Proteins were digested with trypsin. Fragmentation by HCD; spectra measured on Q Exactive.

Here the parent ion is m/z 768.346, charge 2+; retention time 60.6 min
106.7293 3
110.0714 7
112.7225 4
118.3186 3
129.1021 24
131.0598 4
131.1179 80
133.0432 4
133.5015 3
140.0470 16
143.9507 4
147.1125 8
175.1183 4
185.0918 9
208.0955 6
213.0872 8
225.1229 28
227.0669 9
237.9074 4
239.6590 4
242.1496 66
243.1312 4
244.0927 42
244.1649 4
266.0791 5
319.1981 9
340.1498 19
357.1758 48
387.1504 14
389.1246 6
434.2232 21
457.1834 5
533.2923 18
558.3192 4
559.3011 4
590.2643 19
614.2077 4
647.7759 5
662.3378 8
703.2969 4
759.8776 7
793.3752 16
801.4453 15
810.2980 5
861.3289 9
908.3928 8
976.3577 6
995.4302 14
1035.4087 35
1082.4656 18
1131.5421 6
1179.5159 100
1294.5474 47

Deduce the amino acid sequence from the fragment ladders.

The precursor, m/z 768.346 with charge state 2+, has neutral mass 1534.677 Da.

y ions: C-terminus first, starting mass water plus a proton (19.018):
y1 147.1125: +128.0947 = K
y3 319.1981: +172.0856 = a gap, perhaps A + T
y4 434.2232: +115.0251 = D
y5 533.2923: +99.0691 = V
y6 662.3378: +129.0455 = E
y7 793.3752: +131.0374 = M
y8 908.3928: +115.0176 = D
y9 995.4302: +87.0374 = S
y10 1082.4656: +87.0354 = S
y11 1179.5159: +97.0503 = P
y12 1294.5474: +115.0315 = D
Last y -> MH+ (whole peptide): 241.14 = a gap, perhaps L/I + Q

The b ions, taken from the N-terminus, build up from a proton (1.007):
b2 242.1496: +241.1423 = a gap, perhaps L/I + Q
b3 357.1758: +115.0262 = D

These singly charged ions give only part of the sequence: [gap 241.1423]DPSSDMEVD[gap 172.0856]K.

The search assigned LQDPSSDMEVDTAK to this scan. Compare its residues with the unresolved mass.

The gap of 241.1423 is LQ, calculated 241.143.
The gap of 172.0856 is TA, calculated 172.085.
The peptide's calculated mass is 1534.682 Da.

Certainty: secure, 99%
Explained peaks: {"y11": 1179.5159, "b2": 242.1496, "b3": 357.1758, "y12": 1294.5474, "QD internal": 244.0927, "b2-NH3": 225.1229, "y1-H2O": 129.1021, "y4": 434.2232, "b3-NH3": 340.1498, "y11++": 590.2643, "y5": 533.2923, "y10": 1082.4656, "y7": 793.3752, "DPSS internal": 387.1504, "y9": 995.4302, "PS internal": 185.0918, "y3": 319.1981, "DP internal": 213.0872, "y1": 147.1125, "y6": 662.3378, "y8": 908.3928, "y12++": 647.7759, "y13-NH3++": 703.2969}